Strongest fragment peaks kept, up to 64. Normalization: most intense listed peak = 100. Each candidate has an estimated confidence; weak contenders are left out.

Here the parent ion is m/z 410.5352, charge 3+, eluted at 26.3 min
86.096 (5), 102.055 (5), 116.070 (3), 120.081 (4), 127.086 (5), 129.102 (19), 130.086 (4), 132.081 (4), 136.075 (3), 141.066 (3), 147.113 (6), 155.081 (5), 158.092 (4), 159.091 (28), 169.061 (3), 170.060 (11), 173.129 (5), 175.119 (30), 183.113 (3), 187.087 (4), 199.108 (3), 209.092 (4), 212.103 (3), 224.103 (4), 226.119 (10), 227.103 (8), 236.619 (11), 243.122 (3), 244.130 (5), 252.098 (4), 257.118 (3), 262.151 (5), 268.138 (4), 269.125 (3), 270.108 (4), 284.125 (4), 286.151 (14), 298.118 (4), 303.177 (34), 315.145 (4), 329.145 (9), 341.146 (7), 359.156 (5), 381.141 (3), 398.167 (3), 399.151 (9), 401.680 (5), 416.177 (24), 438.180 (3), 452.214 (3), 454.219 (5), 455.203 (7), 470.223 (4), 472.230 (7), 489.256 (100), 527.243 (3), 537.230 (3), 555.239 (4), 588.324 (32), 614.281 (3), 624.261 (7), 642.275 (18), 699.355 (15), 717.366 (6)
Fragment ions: 175.12 = y1; 303.18 = y2; 489.26 = y3; 588.32 = y4; 717.37 = y5; 244.13 = b2; 359.16 = b3; 416.18 = b4; 257.12 = b5^2; 642.28 = b6; 158.09 = y1-NH3; 286.15 = y2-NH3; 472.23 = y3-NH3; 236.62 = y3-NH3^2; 699.36 = y5-H2O; 226.12 = b2-H2O; 227.10 = b2-NH3; 341.15 = b3-H2O; 398.17 = b4-H2O; 399.15 = b4-NH3; 624.26 = b6-H2O; 455.20 = b8-H2O^2; 614.28 = a6; 127.09 = GP-CO internal; 155.08 = GP internal; 270.11 = DGP internal; 284.13 = GPE internal; 315.15 = WQ internal; 102.06 = immonium E; 159.09 = immonium W
Proposed peptide: DKDGPEVWQR
Chance of being right: 98%
Modifications: none; Explained intensity: 73%; Backbone bonds with an ion: 8 of 9; Protein match: PsbQ-like protein 3, chloroplastic (KIW84_054141, A0A9D5AHS7); Measured neutral mass: 1228.584 Da

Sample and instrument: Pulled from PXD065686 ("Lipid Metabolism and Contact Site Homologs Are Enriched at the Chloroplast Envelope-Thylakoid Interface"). Origin (species): Lathyrus oleraceus. Sample details: material: chloroplast membrane fraction; extract: sucrose gradient membrane fraction, in-gel tryptic digest. The digestion used trypsin. Data acquired on Orbitrap Eclipse.